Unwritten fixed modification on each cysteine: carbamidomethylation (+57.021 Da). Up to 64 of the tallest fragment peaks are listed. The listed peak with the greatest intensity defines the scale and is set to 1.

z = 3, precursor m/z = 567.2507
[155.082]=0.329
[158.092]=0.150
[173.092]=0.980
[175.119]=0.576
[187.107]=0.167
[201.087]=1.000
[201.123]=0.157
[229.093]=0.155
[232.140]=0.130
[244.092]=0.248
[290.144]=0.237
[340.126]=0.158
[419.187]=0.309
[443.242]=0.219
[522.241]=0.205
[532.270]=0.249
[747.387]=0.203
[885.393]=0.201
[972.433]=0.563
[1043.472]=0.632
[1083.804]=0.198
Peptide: AEENNVASDTHIEDR
Confidence: 90%
Formula: C67H106N22O30
Monoisotopic mass: 1698.7445 Da
Share of listed intensity explained: 78%
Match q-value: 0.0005
Observed mass: 1698.730 Da
Ion assignments:
175.12 y1
290.14 y2
419.19 y3
532.27 y4
885.39 y7
972.43 y8
1043.47 y9
522.24 y9(2+)
201.09 b2
158.09 y1-17
173.09 a2
229.09 int NN
244.09 int EN

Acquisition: Conditions of this sample: organism: Thalassiosira pseudonana; strain: CCMP1335; material: whole cells; treatment: cobalt added (no zinc); time: log phase; medium: EDTA-buffered trace metal seawater medium. Digestion protease: trypsin. The measurements were made on Q Exactive.